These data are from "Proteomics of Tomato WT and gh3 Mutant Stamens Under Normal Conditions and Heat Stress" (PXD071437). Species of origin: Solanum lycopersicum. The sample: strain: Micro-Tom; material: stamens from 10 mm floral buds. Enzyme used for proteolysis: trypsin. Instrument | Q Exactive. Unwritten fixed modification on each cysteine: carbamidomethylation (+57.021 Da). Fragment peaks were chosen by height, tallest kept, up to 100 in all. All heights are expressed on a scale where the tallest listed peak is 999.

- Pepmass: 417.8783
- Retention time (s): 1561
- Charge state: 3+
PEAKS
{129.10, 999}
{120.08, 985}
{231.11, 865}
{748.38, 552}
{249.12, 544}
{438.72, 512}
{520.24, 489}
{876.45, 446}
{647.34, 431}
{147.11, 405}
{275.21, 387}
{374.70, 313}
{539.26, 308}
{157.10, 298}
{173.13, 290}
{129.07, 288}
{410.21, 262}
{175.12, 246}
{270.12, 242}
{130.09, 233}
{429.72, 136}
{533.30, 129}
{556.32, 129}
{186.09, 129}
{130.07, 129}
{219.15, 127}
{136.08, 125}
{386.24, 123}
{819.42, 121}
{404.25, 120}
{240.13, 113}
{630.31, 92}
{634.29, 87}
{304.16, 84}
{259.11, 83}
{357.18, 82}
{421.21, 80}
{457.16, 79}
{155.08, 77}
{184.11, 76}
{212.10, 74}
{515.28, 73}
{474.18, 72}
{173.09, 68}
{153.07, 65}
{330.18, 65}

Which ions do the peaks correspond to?
129.10 y1-H2O+; 120.08 imm F; 748.38 y6+; 249.12 a2+; 438.72 y8++; 876.45 y8+; 647.34 y5+; 147.11 y1+; 275.21 y2+; 374.70 y6++; 157.10 internal VG; 129.07 internal GA; 410.21 y7++; 130.09 y1-NH3+; 429.72 y8-H2O++; 533.30 y4+; 386.24 y3-H2O+; 819.42 y7+; 404.25 y3+; 630.31 y5-NH3+; 259.11 b2-H2O+; 155.08 internal AT-H2O; 515.28 y4-H2O+; 474.18 internal TNEE; 173.09 internal AT

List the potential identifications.
EFVGATNEEKK (0.99)

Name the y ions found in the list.
y1, y2, y3, y4, y5, y6, y7 and y8.

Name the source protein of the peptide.
protein disulfide-isomerase (LOC101244123, A0A3Q7ENV3), residues 276 to 286.

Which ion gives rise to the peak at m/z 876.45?
m/z 876.45 corresponds to y8+, i.e. the last 8 residues (GATNEEKK), charge 1+.